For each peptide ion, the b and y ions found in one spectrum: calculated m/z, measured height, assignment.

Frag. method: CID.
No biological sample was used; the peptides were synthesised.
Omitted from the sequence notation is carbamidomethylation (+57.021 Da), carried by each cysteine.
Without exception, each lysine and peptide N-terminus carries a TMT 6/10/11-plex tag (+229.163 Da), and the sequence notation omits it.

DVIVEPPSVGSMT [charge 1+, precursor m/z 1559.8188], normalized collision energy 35
444.2656	5	b2
557.3496	20	b3
656.4180	28	b4
678.3127	2	y7
775.3655	69	y8
785.4606	100	b5
882.5134	8	b6
904.4081	2	y9
1066.5981	4	b8
1165.6666	12	b9
1222.6881	3	b10
1309.7201	4	b11
1440.7606	11	b12

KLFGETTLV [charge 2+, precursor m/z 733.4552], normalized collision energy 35
231.1703	1	y2
452.8047	3	b4²⁺
517.3259	27	b5²⁺
567.8498	29	b6²⁺
587.4281	16	b1
618.3737	100	b7²⁺
619.3297	45	y6
674.9156	70	b8²⁺
700.5121	7	b2
766.3981	1	y7
847.5806	6	b3
879.4822	1	y8
904.6021	2	b4
1033.6447	6	b5
1134.6923	5	b6
1235.7400	4	b7

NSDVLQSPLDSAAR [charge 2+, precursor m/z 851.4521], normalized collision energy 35
317.1932	1	y3
344.2131	10	b1
404.2252	71	y4
431.2452	8	b2
519.2521	5	y5
529.2855	6	y10²⁺
546.2721	100	b3
632.3362	3	y6
645.3405	32	b4
679.8492	24	y13²⁺
729.3890	26	y7
758.4246	34	b5
816.4210	36	y8
886.4832	38	b6
944.4796	14	y9
973.5152	29	b7
1057.5636	32	y10
1156.6321	71	y11
1183.6520	6	b9
1271.6591	7	y12
1298.6790	55	b10
1358.6910	11	y13
1385.7109	2	b11
1456.7480	3	b12
1527.7853	8	b13

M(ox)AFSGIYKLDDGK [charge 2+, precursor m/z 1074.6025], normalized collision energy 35
376.2757	3	y1
377.2056	2	b1
433.2972	100	y2
448.2427	1	b2
548.3242	38	y3
567.3502	1	y6²⁺
595.3112	3	b3
663.3511	9	y4
682.3431	4	b4
686.8886	1	b8²⁺
705.4238	1	y8²⁺
733.9346	5	y9²⁺
739.3646	3	b5
743.4306	1	b9²⁺
776.4351	9	y5
777.4506	6	y10²⁺
800.9441	18	b10²⁺
850.9848	5	y11²⁺
852.4487	6	b6
858.4576	42	b11²⁺
886.9683	9	b12²⁺
1015.5120	6	b7
1133.6930	11	y6
1296.7563	16	y7
1372.7699	7	b8
1409.8405	2	y8
1466.8619	7	y9
1485.8540	6	b9
1553.8939	11	y10
1600.8810	30	b10
1700.9624	7	y11
1715.9078	71	b11
1771.9995	6	y12
1772.9293	7	b12

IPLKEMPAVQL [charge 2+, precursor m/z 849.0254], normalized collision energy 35
343.2543	25	b1
520.3494	11	b5²⁺
527.3188	11	y5
553.3911	2	b3
585.8697	28	b6²⁺
634.3961	6	b7²⁺
658.3593	4	y6
669.9146	42	b8²⁺
677.9019	5	y10²⁺
719.4488	100	b9²⁺
783.4781	58	b10²⁺
910.6490	3	b4
1039.6915	11	b5
1144.6598	2	y8
1170.7321	26	b6
1338.8219	4	b8
1354.7966	53	y10
1437.8904	7	b9